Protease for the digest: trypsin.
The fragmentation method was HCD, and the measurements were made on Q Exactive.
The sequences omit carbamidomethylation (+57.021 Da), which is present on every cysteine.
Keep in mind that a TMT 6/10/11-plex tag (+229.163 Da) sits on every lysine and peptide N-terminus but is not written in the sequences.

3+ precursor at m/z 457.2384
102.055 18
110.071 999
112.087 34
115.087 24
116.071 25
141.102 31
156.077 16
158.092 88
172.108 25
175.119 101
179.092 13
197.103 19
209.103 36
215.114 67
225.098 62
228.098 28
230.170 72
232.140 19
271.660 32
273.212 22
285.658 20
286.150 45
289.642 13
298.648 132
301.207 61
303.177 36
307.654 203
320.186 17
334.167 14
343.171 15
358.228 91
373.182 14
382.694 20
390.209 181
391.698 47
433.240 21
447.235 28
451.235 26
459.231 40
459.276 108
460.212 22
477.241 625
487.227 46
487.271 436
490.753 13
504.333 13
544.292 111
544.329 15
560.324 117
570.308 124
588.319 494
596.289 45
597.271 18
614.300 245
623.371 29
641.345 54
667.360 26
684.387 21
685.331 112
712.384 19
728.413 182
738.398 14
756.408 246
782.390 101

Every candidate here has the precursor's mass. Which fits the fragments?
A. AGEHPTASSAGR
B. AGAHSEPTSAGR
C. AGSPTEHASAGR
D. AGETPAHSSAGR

Answer: D
Compare the matched b and y ions: 10 for A, 10 for B, 7 for C and 18 for D.

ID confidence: almost certain, 99%
Peak identities: immonium E (102.055), immonium H (110.071), immonium R-NH3 (112.087), y1-NH3 (158.092), y1 (175.119), internal HS-CO (197.103), internal AH (209.103), y2-NH3 (215.114), internal HS (225.098), tag ion (230.170), y2 (232.140), a1 (273.212), y3-NH3 (286.150), y6-H2O^2+ (298.648), b1 (301.207), y3 (303.177), y6^2+ (307.654), y7-H2O^2+ (334.167), y7^2+ (343.171), b2 (358.228), y4-NH3 (373.182), y8-H2O^2+ (382.694), y4 (390.209), y8^2+ (391.698), b7^2+ (447.235), prec-H2O^3+ (451.235), y5-H2O (459.231), a3 (459.276), y5-NH3 (460.212), y5 (477.241), b3 (487.271), b8^2+ (490.753), a4 (560.324), b4-H2O (570.308), b4 (588.319), y6-H2O (596.289), y6-NH3 (597.271), y6 (614.300), b5-H2O (667.360), y7 (685.331), a6 (728.413), b6-H2O (738.398), b6 (756.408), y8 (782.390)